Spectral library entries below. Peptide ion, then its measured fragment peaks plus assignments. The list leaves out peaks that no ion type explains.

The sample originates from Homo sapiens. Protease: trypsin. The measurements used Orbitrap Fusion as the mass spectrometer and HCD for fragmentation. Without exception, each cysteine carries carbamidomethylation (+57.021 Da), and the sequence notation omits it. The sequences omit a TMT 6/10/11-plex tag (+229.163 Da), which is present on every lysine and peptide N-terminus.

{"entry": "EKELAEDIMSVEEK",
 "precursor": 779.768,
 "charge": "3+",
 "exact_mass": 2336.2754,
 "ms2": [[230.170,18.4,"cleaved tag"],[359.213,2.7,"b1"],[376.275,18.4,"y1"],[423.260,6.8,"b3²⁺"],[479.803,5.5,"b4²⁺"],[505.318,17.6,"y2"],[515.321,8.4,"b5²⁺"],[579.842,9.6,"b6²⁺"],[616.350,2.5,"y3-H2O"],[634.361,30.5,"y3"],[637.356,100.0,"b7²⁺"],[693.898,33.1,"b8²⁺"],[733.430,15.7,"y4"],[759.419,20.9,"b9²⁺"],[773.763,8.9,"precursor-H2O³⁺"],[793.928,13.4,"b10-H2O²⁺"],[802.444,2.8,"y5-H2O"],[802.935,12.2,"b10²⁺"],[820.461,38.1,"y5"],[843.463,5.4,"b11-H2O²⁺"],[916.992,3.8,"b12²⁺"],[917.494,5.2,"b12²⁺+i"],[951.503,23.3,"y6"],[981.507,2.1,"b13²⁺"],[1029.627,2.4,"b5"],[1064.586,11.7,"y7"],[1179.611,6.0,"y8"],[1273.702,9.5,"b7"],[1308.659,2.8,"y9"],[1386.789,2.5,"b8"],[1387.790,2.6,"b8+i"]]}
Estimated confidence: very high, 99%

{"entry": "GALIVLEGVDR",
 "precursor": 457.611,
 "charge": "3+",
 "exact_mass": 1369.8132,
 "ms2": [[102.055,3.0,"imm E"],[112.087,1.3,"imm R-NH3"],[158.092,2.5,"y1-NH3"],[175.119,25.8,"y1"],[185.165,6.6,"int(IV-CO)"],[187.071,2.4,"int(EG)"],[213.160,2.5,"int(IV)"],[215.139,5.6,"int(LE-CO)"],[230.170,4.6,"cleaved tag"],[243.134,4.0,"int(LE)"],[273.119,9.0,"y2-NH3"],[287.192,1.5,"b1"],[290.146,5.7,"y2"],[300.155,2.6,"int(LEG)"],[330.233,2.9,"a2"],[358.229,17.2,"b2"],[389.214,3.2,"y3"],[429.209,3.4,"y4-NH3"],[443.319,11.8,"a3"],[446.236,48.8,"y4"],[471.313,78.7,"b3"],[556.402,12.1,"a4"],[557.265,10.1,"y5-H2O"],[575.279,52.7,"y5"],[584.397,100.0,"b4"],[655.470,3.9,"a5"],[671.334,1.2,"y6-NH3"],[683.466,48.1,"b5"],[688.363,44.2,"y6"],[787.432,12.0,"y7"],[796.551,3.6,"b6"]]}
Estimated confidence: very high, 99%